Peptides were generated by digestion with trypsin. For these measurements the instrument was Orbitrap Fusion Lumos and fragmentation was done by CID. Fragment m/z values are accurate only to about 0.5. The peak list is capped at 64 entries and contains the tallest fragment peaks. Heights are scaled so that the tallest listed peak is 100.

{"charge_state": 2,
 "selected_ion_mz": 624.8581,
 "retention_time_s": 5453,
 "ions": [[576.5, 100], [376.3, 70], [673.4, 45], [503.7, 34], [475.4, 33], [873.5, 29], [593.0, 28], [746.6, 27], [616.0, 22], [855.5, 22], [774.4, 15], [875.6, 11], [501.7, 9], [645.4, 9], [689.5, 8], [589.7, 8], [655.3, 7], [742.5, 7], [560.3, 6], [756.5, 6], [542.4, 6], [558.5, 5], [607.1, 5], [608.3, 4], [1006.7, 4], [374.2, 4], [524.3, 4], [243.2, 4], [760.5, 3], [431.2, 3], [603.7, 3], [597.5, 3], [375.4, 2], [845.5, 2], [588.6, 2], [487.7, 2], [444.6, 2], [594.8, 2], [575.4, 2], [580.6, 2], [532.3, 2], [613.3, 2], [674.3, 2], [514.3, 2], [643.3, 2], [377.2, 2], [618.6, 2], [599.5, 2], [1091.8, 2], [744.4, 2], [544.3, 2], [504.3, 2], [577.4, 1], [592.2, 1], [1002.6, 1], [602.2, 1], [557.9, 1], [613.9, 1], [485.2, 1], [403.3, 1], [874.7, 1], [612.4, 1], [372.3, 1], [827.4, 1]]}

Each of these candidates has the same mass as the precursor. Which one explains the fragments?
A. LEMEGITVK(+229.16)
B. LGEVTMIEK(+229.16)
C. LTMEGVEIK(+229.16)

Final answer: A, LEMEGITVK(+229.16).

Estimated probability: 99%
Marked peaks: 243.2: b2 | 374.2: b3 | 376.3: y1 | 377.2: y1+i | 475.4: y2 | 503.7: y7^2 | 542.4: b5-18 | 558.5: y3-18 | 560.3: b5 | 576.5: y3 | 577.4: y3+i | 616.0: parent-18^2 | 645.4: a6 | 655.3: b6-18 | 673.4: b6 | 674.3: b6+i | 689.5: y4 | 746.6: y5 | 756.5: b7-18 | 774.4: b7 | 845.5: a8 | 855.5: b8-18 | 873.5: b8 | 874.7: b8+i | 875.6: y6 | 1006.7: y7